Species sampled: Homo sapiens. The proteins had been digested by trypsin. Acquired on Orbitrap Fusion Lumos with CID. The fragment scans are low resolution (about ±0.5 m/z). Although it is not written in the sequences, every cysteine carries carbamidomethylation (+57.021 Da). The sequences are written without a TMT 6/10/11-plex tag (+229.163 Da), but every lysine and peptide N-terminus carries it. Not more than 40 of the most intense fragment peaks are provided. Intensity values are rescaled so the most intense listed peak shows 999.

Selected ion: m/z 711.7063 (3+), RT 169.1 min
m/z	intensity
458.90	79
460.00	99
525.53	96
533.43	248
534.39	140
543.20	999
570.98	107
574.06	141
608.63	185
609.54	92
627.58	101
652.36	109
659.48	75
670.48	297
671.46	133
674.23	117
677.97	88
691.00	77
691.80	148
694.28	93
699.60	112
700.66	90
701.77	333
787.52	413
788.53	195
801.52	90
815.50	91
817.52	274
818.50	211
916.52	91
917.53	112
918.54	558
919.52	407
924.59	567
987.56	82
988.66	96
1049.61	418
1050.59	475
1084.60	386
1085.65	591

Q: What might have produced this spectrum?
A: VEESLMMPAVFHTVASR
P(correct): 99%

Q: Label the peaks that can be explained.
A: 458.90 (y8++) | 460.00 (b6++) | 525.53 (b7++) | 533.43 (y5) | 543.20 (y10++) | 574.06 (b8++) | 608.63 (y11++) | 670.48 (y6) | 671.46 (y6 M+1) | 674.23 (y12++) | 787.52 (b5) | 788.53 (b5 M+1) | 817.52 (y7) | 916.52 (y8) | 918.54 (b6) | 919.52 (b6 M+1) | 987.56 (y9) | 1049.61 (b7) | 1084.60 (y10)

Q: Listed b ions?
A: b5, b6, b7 and b8.